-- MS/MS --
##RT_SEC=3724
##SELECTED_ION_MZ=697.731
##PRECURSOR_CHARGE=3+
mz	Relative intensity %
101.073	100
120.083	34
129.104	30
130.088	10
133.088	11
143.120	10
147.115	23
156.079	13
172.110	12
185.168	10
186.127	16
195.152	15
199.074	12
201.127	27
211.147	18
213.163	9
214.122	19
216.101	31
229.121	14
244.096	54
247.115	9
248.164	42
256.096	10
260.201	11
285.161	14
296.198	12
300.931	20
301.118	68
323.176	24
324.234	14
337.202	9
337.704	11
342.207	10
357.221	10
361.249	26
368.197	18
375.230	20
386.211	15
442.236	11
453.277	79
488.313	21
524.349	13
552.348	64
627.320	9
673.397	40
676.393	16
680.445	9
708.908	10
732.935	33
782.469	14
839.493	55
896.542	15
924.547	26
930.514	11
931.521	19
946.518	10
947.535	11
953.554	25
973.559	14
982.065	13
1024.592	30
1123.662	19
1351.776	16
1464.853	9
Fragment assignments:
y1 147.115
y2 248.164
y3 361.249
y8 953.554
y9 1024.592
y10 1123.662
y12 1351.776
y12 2+ 676.393
y13 1464.853
y13 2+ 732.935
y14 2+ 782.469
y15 2+ 839.493
y17 2+ 924.547
y18 2+ 982.065
b2 244.096
b3 301.118
b6 627.320
y1-H2O 129.104
y1-NH3 130.088
a1 101.073
a2 216.101
internal VL-CO 185.168
internal NV-CO 186.127
internal LD-CO 201.127
internal VL 213.163
internal NV 214.122
internal LD 229.121
internal GIN 285.161
internal LDI 342.207
internal NVLD 442.236
Proposed peptides: {"[Carbamidomethyl]-ADGINVLDIVAHDNLIITK": "80%", "something else": "20%"}
Neutral mass: 2090.171 Da

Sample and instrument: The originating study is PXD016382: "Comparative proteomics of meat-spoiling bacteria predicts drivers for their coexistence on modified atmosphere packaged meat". The sample: material: bacterial cells; medium: meat simulation medium; time: exponential growth phase. Protease for the digest: trypsin. Instrument: Q Exactive HF-X (fragmentation by HCD).